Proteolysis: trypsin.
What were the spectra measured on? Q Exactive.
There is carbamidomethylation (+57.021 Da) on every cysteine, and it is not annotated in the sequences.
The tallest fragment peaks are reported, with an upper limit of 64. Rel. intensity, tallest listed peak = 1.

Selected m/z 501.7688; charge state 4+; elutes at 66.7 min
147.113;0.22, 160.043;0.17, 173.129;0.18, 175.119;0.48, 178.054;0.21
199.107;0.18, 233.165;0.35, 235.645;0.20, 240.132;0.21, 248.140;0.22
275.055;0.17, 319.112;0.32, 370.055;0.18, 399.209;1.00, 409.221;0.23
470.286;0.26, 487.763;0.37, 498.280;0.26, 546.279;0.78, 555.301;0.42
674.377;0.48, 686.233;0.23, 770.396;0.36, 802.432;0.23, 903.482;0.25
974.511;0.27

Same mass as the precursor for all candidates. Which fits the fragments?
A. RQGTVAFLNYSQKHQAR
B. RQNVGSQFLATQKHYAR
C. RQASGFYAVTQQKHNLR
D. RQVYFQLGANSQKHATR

RQNVGSQFLATQKHYAR, choice B.

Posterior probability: 99%
Fragment annotation: 175.119: y(1), 399.209: b(3), 409.221: y(3), 470.286: a(4), 487.763: y(8) 2+, 498.280: b(4), 546.279: y(4), 555.301: b(5), 674.377: y(5), 770.396: b(7), 802.432: y(6), 903.482: y(7), 974.511: y(8)